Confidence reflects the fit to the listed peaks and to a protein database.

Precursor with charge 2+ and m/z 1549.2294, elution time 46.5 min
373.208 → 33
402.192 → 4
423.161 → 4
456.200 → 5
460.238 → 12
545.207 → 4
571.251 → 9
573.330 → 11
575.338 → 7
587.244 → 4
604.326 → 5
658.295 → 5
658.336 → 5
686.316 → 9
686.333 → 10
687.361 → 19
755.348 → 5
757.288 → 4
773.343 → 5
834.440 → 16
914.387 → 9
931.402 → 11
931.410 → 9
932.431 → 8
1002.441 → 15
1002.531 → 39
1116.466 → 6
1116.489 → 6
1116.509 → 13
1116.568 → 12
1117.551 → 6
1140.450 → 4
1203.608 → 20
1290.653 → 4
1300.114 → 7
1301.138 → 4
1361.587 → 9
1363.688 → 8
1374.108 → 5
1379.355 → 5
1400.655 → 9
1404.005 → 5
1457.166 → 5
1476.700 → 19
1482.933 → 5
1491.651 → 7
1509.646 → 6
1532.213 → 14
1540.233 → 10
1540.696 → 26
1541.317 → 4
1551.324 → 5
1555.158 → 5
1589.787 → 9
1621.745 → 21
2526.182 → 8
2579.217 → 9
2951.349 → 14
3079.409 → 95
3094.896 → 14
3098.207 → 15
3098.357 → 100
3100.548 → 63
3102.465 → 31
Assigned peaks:
373.208,y3
460.238,y4
573.330,y5
687.361,y6
834.440,y7
1002.531,y9
1116.568,y10
1203.608,y11
1290.653,y12
1476.700,y14
1589.787,y15
2526.182,y25
1457.166,y29^2
686.316,b7
773.343,b8
931.410,b10
1002.441,b11
1116.489,b12
1361.587,b15
1621.745,b17
2951.349,b30
2579.217,y26-H2O
914.387,b10-NH3
1491.651,b16-NH3
1540.233,p-H2O^2
1540.696,p-NH3^2
ID: IADSNANSSAANSSAFIDASSNPAFNLSPEK
How sure: confident
Modified residues: none | Elemental formula: C130H201N37O51 | Matched intensity: 41% | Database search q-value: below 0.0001 | Taxon: Chryseobacterium nematophagum | Measured neutral mass: 3096.444 Da

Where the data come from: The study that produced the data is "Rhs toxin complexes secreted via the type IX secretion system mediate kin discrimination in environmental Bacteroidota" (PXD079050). The sample derives from Chryseobacterium nematophagum. The sample: material: culture supernatant (secreted proteins); time: overnight culture; extract: TCA precipitation. Proteolytic enzyme: trypsin. Source instrument: timsTOF HT.